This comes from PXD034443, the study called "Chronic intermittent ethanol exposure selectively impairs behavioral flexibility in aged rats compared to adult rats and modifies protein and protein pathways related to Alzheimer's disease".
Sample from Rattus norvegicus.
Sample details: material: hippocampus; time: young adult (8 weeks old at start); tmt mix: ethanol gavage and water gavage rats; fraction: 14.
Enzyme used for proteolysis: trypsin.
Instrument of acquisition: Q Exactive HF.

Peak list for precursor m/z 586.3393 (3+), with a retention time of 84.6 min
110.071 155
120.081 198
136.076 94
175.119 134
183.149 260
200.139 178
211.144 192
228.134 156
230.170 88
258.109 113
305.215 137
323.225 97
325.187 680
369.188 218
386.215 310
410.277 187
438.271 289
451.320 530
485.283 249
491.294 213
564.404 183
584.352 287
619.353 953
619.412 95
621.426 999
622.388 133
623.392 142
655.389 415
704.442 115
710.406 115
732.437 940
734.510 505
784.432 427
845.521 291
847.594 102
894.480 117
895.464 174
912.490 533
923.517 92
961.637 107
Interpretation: (+304.21)-WQLIQEAVVPNR - 99%
Mods: a TMTpro tag on the N-terminus
Formula: C74[13C]7H130N20[15N]2O21
Monoisotopic mass: 1755.9956 Da
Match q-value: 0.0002
Protein: Sortilin-related VPS10 domain containing receptor 1 (Sorcs1, A0A8I6AEA1)
Position in protein: 306-317
Protein's organism: Rattus norvegicus
Measured neutral mass: 1755.996 Da
Order not shown by the fragments: P10-N11
Fragment annotation:
110.071 155 ?
120.081 198 ?
136.076 94 ?
175.119 134 y1
183.149 260 ?
200.139 178 ?
211.144 192 ?
228.134 156 ?
230.170 88 ?
258.109 113 internal QE
305.215 137 intact tag
323.225 97 ?
325.187 680 ?
369.188 218 y3-NH3
386.215 310 y3
410.277 187 ?
438.271 289 ?
451.320 530 ?
485.283 249 y4
491.294 213 b1
564.404 183 ?
584.352 287 y5
619.353 953 b2
619.412 95 ?
621.426 999 ?
622.388 133 ?
623.392 142 ?
655.389 415 y6
704.442 115 a3
710.406 115 ?
732.437 940 b3
734.510 505 ?
784.432 427 y7
845.521 291 b4
847.594 102 ?
894.480 117 y8-H2O
895.464 174 y8-NH3
912.490 533 y8
923.517 92 ?
961.637 107 ?